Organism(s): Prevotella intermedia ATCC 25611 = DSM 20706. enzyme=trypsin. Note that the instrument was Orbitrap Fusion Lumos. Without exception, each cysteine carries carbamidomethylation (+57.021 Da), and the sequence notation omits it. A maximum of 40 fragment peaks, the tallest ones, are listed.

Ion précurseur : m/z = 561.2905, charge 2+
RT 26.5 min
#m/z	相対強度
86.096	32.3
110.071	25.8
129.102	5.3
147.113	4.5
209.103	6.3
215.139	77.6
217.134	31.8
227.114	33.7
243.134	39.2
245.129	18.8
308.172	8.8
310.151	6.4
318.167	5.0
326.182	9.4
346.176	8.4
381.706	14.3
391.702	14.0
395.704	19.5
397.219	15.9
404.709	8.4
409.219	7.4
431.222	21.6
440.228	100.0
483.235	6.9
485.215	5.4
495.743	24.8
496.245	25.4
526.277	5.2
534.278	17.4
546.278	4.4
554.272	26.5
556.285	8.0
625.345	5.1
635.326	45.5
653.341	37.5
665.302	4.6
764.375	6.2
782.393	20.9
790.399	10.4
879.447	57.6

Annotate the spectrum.
86.096: L/I immonium; 110.071: H immonium; 209.103: y2-H2O; 215.139: a2; 217.134: int PF-CO; 227.114: y2; 243.134: b2; 245.129: int PF; 308.172: y3-H2O; 310.151: int THA; 318.167: y6 2+; 326.182: y3; 346.176: int PFT; 391.702: y7 2+; 397.219: y4; 409.219: int THAV; 431.222: y8-H2O 2+; 440.228: y8 2+; 483.235: int PFTH; 495.743: y9-H2O 2+; 496.245: y9-H2O 2+ isotope; 534.278: y5; 554.272: int PFTHA; 635.326: y6; 653.341: int PFTHAV; 782.393: y7; 879.447: y8

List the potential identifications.
  IEPFTHAVHA 0.99

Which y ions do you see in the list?
y2, y3, y4, y5, y6, y7 and y8.

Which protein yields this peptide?
Histidine ammonia-lyase (hutH, A0A2A6EE89), residues 234 to 243; it is shared, with other genes numbering 2.